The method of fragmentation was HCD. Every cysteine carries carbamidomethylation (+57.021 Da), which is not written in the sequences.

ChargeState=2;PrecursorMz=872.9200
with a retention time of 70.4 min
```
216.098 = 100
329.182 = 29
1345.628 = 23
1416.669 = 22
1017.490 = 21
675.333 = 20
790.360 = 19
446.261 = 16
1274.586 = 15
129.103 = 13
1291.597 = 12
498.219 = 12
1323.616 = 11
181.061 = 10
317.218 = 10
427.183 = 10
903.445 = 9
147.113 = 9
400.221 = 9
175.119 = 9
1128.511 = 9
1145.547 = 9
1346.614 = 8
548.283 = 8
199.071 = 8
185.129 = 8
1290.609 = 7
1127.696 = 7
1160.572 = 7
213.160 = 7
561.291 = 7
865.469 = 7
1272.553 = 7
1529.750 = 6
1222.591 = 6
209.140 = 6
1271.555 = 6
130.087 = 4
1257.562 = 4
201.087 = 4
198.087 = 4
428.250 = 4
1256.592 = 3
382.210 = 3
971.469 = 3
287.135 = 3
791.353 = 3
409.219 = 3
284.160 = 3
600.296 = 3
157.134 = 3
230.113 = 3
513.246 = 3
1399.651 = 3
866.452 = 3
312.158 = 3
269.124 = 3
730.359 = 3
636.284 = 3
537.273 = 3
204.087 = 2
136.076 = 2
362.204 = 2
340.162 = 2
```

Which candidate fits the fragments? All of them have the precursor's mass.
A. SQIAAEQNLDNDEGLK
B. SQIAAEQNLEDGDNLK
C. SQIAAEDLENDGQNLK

A, namely SQIAAEQNLDNDEGLK. Per candidate, the matched b and y ions number 17 for A, 14 for B and 10 for C.

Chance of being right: 99%
Fragment assignments:
129.103 y1-H2O+
130.087 y1-NH3+
147.113 y1+
157.134 internal IA-CO
185.129 internal IA
198.087 b2-H2O+
199.071 b2-NH3+
201.087 internal AE
216.098 b2+
312.158 b3-NH3+
317.218 y3+
329.182 b3+
382.210 b4-H2O+
400.221 b4+
428.250 y4-H2O+
446.261 y4+
561.291 y5+
600.296 b6+
675.333 y6+
790.360 y7+
903.445 y8+
1017.490 y9+
1128.511 y10-NH3+
1145.547 y10+
1256.592 y11-H2O+
1257.562 y11-NH3+
1274.586 y11+
1345.628 y12+
1399.651 y13-NH3+
1416.669 y13+
1529.750 y14+